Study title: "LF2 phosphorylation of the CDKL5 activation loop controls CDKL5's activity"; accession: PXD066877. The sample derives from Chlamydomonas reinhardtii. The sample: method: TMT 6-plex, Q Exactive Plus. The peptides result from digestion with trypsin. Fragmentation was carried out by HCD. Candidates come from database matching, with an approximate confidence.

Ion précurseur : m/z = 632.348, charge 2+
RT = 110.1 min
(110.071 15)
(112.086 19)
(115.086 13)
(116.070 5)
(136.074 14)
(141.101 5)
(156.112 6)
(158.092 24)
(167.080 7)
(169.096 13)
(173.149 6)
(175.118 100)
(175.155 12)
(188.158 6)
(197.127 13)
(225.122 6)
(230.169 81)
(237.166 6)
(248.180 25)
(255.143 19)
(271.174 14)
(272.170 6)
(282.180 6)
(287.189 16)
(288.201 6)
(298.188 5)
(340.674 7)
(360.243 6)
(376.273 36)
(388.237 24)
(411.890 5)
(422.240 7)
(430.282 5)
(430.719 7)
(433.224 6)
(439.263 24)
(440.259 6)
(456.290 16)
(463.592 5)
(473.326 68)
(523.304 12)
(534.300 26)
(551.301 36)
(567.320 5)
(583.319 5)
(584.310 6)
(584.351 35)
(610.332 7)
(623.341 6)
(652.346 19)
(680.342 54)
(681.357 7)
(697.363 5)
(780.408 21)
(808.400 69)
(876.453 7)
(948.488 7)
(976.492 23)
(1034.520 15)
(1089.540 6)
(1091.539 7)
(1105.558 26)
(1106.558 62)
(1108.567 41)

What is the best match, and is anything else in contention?
1. (+229.16)-GTYEQPALR 99%

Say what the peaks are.
mz,ion
112.09,imm. R-NH3
136.07,imm. Y
141.10,PA-CO internal
158.09,y1-NH3
169.10,PA internal
175.12,y1
230.17,whole tag
271.17,y2-NH3
282.18,PAL internal
287.19,b1
288.20,y2
360.24,a2
388.24,b2
439.26,y4-NH3
456.29,y4
523.30,a3
551.30,b3
567.32,y5-NH3
584.35,y5
623.34,precursor-H2O(2+)
652.35,a4
680.34,b4
780.41,a5
808.40,b5
876.45,y7
948.49,a7
976.49,b7

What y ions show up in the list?
y1, y2, y4, y5 and y7.

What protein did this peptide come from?
Flagellar radial spoke protein 1 (RSP1, Q27YU0), residues 682 to 690.